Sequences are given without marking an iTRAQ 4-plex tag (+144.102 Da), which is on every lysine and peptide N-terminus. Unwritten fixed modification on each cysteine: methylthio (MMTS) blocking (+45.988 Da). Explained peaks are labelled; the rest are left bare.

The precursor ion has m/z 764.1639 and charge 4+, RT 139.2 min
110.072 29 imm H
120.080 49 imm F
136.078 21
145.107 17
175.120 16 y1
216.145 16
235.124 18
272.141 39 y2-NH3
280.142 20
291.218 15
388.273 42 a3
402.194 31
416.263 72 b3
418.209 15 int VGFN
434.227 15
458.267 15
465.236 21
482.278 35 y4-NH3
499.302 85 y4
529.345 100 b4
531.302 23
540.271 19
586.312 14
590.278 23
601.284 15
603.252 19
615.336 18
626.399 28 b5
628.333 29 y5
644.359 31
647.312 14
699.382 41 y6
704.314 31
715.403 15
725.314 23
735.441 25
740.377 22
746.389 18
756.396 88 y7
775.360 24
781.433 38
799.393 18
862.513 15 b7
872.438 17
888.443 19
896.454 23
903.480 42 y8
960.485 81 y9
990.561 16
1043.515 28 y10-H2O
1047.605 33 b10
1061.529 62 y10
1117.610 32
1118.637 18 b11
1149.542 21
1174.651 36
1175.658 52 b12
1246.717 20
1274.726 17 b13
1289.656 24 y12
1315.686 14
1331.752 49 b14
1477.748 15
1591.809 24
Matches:
  SALLPHVGAGAGVGFNTADITGFGAEPINR: 99%
Modifications: only the fixed ones; Monoisotopic mass: 3052.5852 Da; Precursor error: +13.5 ppm; Share of listed intensity explained: 57%; Bond coverage: 18 of 29; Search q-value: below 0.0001; Protein: Channel protein TolC (DN052_05415, A0A2W1K6W4); Protein positions: 62-91; Organism: Acidithiobacillus ferrooxidans; Observed mass: 3052.626 Da; Order not shown by the fragments: S1-L3, H6-V7, G8-G10, F15-A18, D19-I20, P27-N29

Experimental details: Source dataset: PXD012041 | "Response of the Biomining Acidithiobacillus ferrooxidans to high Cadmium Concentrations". The specimen is from Acidithiobacillus ferrooxidans ATCC 53993. Conditions of this sample: strain: ATCC 53993; material: cells; itraq mix: control (114), adapted to 100 mM CdSO4 (115), 60 min shock in 75 mM CdSO4 (116). The digesting enzyme was trypsin. Acquisition was done on TripleTOF 5600.